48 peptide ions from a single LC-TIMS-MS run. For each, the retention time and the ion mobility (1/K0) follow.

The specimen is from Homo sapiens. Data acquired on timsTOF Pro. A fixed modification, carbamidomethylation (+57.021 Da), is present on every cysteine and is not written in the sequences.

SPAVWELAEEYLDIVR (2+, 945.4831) RT 107.8 min; 1/K0 = 1.155
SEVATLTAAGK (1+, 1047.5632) RT 30.5 min; 1/K0 = 1.079
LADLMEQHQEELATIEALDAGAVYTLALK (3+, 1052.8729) RT 103.6 min; 1/K0 = 1.287
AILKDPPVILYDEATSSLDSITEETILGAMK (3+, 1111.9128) RT 108.9 min; 1/K0 = 1.111
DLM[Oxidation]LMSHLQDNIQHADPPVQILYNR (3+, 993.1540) RT 82.6 min; 1/K0 = 1.091
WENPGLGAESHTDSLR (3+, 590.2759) RT 42.5 min; 1/K0 = 0.886
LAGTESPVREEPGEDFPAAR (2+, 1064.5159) RT 45.4 min; 1/K0 = 1.200
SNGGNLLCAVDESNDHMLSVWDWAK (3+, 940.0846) RT 92.2 min; 1/K0 = 1.012
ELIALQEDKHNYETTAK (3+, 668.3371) RT 37.3 min; 1/K0 = 0.935
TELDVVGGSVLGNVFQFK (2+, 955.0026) RT 98.0 min; 1/K0 = 1.189
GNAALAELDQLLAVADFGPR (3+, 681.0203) RT 108.1 min; 1/K0 = 0.956
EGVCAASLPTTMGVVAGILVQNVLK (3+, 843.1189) RT 111.9 min; 1/K0 = 1.097
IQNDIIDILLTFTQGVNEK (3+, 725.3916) RT 112.2 min; 1/K0 = 0.980
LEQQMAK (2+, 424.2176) RT 10.5 min; 1/K0 = 0.803
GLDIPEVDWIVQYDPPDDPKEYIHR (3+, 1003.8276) RT 90.6 min; 1/K0 = 1.147
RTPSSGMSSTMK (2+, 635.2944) RT 14.7 min; 1/K0 = 0.931
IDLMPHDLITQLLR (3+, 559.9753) RT 98.0 min; 1/K0 = 0.800
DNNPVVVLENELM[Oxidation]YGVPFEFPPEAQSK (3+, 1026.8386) RT 112.0 min; 1/K0 = 1.058
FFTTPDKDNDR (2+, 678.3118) RT 28.4 min; 1/K0 = 0.971
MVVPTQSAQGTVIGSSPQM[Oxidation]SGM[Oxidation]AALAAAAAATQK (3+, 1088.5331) RT 102.4 min; 1/K0 = 1.106
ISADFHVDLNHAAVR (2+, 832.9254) RT 49.6 min; 1/K0 = 1.099
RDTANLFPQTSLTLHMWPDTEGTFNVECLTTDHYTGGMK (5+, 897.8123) RT 89.8 min; 1/K0 = 1.084
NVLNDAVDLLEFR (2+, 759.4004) RT 97.8 min; 1/K0 = 1.026
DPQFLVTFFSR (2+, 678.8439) RT 93.6 min; 1/K0 = 0.949
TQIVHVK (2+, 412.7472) RT 12.9 min; 1/K0 = 0.791
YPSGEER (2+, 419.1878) RT 8.7 min; 1/K0 = 0.783
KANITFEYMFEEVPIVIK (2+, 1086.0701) RT 94.3 min; 1/K0 = 1.269
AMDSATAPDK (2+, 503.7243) RT 17.1 min; 1/K0 = 0.833
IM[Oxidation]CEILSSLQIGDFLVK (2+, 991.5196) RT 100.8 min; 1/K0 = 1.220
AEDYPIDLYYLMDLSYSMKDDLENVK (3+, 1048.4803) RT 106.6 min; 1/K0 = 1.054
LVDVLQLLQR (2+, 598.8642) RT 88.5 min; 1/K0 = 0.910
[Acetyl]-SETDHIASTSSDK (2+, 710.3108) RT 23.7 min; 1/K0 = 0.977
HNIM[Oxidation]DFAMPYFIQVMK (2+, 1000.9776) RT 88.7 min; 1/K0 = 1.192
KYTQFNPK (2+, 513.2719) RT 17.3 min; 1/K0 = 0.872
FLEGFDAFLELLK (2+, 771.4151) RT 111.0 min; 1/K0 = 1.034
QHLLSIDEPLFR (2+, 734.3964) RT 66.0 min; 1/K0 = 1.026
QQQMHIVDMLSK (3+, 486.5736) RT 49.4 min; 1/K0 = 0.827
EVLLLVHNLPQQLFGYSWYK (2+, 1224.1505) RT 100.8 min; 1/K0 = 1.347
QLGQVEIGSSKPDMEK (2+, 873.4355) RT 38.7 min; 1/K0 = 1.144
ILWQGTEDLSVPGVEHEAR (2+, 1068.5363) RT 67.0 min; 1/K0 = 1.274
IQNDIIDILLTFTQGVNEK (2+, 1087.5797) RT 112.2 min; 1/K0 = 1.247
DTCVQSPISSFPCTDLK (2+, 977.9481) RT 68.0 min; 1/K0 = 1.191
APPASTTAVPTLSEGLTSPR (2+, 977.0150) RT 58.9 min; 1/K0 = 1.164
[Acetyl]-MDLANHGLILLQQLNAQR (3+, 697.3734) RT 100.8 min; 1/K0 = 0.980
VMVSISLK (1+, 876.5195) RT 51.6 min; 1/K0 = 1.093
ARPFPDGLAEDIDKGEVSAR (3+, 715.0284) RT 54.8 min; 1/K0 = 1.027
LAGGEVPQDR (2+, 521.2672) RT 23.6 min; 1/K0 = 0.838
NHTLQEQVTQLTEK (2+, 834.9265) RT 42.6 min; 1/K0 = 1.080